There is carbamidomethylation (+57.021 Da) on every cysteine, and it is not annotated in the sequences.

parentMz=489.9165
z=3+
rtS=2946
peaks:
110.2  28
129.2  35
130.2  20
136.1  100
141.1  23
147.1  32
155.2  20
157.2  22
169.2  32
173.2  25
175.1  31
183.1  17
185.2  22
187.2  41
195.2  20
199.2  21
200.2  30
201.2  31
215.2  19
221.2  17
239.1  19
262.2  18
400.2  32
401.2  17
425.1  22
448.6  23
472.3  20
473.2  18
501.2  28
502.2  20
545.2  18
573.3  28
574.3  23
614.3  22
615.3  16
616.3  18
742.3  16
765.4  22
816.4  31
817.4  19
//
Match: KDDTIPAIITHDE
Estimated confidence: 90%
Competing matches: n/a
Formula: C63H102N16O24 | Calculated mass: 1466.7253 Da | Explained intensity: 16% | Cleavages seen: 4 of 12 | Precursor neutral mass: 1466.728 Da
Annotation: 400.2 y_3, 110.2 Imm-H, 501.2 y_4, 573.3 b_5, 448.6 y_8(2+), 614.3 y_5

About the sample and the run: The sample was taken from Salmonella phage SPN3US. Conditions of this sample: material: cells; medium: M9CA medium with glucose. The protease here was trypsin. Instrument of acquisition: Orbitrap Fusion Lumos. Fragment m/z values are accurate only to about 0.5.